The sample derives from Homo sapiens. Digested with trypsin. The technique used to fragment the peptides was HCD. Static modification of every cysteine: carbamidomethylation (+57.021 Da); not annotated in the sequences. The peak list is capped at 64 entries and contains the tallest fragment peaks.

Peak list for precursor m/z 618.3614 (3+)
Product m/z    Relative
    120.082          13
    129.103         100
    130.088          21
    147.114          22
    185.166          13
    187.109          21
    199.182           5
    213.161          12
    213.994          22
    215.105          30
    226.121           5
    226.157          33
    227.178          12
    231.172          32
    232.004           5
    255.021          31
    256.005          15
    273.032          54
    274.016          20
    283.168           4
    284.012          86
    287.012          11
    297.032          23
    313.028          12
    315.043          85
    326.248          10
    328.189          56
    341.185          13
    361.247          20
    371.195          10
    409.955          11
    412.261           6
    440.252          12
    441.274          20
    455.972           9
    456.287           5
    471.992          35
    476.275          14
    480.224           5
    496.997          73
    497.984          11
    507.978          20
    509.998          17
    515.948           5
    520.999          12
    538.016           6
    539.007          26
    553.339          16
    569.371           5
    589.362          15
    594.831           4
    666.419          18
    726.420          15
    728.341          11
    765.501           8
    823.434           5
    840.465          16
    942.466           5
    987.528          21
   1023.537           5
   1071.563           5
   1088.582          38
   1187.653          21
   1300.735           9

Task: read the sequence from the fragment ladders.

Given a precursor m/z of 618.3614 and a charge of 3+, the neutral mass equals 1852.062 Da.

Reading from the C-terminal end, the y series starts at water plus a proton (19.018):
y1 147.114: +128.096 = K
y3 361.247: +214.133 = a gap that fits L/I + T (order open)
y4 476.275: +115.028 = D
y5 589.362: +113.087 = L/I
y6 726.420: +137.058 = H
y7 840.465: +114.045 = N
y8 987.528: +147.063 = F
y9 1088.582: +101.054 = T
y10 1187.653: +99.071 = V
y11 1300.735: +113.082 = L/I
The whole peptide (MH+) lies 552.33 above the last y ion, matching a gap (residues unknown)

b ions read from the N-terminal end; the starting point is a proton (1.007):
b2 226.157: +225.150 = a gap that fits K + P (order open)
b3 341.185: +115.028 = D
b4 440.252: +99.067 = V
b5 553.339: +113.087 = L/I
b6 666.419: +113.080 = L/I

Combined: [225.150]DVLLVTFNHLD[214.133]K. These steps give only the mass of each gap. Any L could be I.

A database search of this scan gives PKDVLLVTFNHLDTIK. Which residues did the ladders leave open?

PK accounts for the 225.150 gap (calc. 225.148).
TI accounts for the 214.133 gap (calc. 214.132).
The whole peptide comes to 1852.046 Da, against 1852.062 measured.

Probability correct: 0.99
Peak labels: 147.114 y1; 361.247 y3; 476.275 y4; 589.362 y5; 726.420 y6; 840.465 y7; 987.528 y8; 1088.582 y9; 1187.653 y10; 1300.735 y11; 226.157 b2; 341.185 b3; 440.252 b4; 553.339 b5; 666.419 b6; 129.103 y1-H2O; 130.088 y1-NH3; 823.434 y7-NH3; 1071.563 y9-NH3; 412.261 a4; 326.248 int. VLL; 328.189 int. DVL; 441.274 int. DVLL; 456.287 int. KDVL; 480.224 int. NHLD; 120.082 immonium F